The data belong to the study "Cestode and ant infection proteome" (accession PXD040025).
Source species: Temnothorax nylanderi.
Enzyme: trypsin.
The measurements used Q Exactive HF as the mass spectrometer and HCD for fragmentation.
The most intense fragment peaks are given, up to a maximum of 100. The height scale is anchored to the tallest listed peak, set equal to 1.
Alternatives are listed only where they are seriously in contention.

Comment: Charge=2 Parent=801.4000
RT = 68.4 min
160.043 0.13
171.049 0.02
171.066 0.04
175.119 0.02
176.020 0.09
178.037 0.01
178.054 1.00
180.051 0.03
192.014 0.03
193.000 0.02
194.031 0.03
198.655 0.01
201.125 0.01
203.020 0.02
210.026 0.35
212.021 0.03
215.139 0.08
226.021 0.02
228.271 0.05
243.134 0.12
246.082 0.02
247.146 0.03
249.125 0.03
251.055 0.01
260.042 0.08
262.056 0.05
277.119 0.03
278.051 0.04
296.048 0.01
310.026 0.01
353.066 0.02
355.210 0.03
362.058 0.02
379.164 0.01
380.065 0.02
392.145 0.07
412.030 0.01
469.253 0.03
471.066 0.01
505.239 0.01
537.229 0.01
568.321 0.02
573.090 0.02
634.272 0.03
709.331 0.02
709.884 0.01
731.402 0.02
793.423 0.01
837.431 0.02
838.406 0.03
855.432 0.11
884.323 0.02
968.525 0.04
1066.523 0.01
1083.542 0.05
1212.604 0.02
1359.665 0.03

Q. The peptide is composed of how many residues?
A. Residues: 14.

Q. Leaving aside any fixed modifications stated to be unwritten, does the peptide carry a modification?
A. None to report.

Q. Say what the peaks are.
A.
mz,ion
355.21,y_3
469.25,y_4
568.32,y_5
855.43,y_8
968.53,y_9
1083.54,y_10
1212.60,y_11
1359.67,y_12
243.13,b_2
634.27,b_5
201.13,y_2-NH3
837.43,y_8-H2O
838.41,y_8-NH3
1066.52,y_10-NH3
215.14,a_2
392.15,internal FED

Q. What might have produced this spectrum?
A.
#1 LEFEDIGTEVNHAK [90%]